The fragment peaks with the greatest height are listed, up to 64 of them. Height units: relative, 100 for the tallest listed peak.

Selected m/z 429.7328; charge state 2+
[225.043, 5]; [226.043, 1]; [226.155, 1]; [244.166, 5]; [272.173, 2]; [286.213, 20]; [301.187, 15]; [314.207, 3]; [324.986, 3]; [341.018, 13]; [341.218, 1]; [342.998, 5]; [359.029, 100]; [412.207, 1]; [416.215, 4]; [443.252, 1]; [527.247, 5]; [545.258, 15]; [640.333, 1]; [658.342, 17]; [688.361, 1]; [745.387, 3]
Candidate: K(lac)LEDGPK
Conf.: 0.75
Could also be: something else (confidence 0.25)
Fragment assignments: a2 (286.213), y6 (658.342), y3 (301.187), y5 (545.258), y5-18 (527.247), y2 (244.166), y4 (416.215), b2 (314.207), y2-18 (226.155), b3 (443.252), y6-18 (640.333)

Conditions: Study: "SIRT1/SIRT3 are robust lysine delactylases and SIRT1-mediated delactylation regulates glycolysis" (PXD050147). Material from Homo sapiens was analysed. The proteins underwent trypsin digestion. Spectra were acquired by HCD fragmentation; the instrument was Q Exactive HF.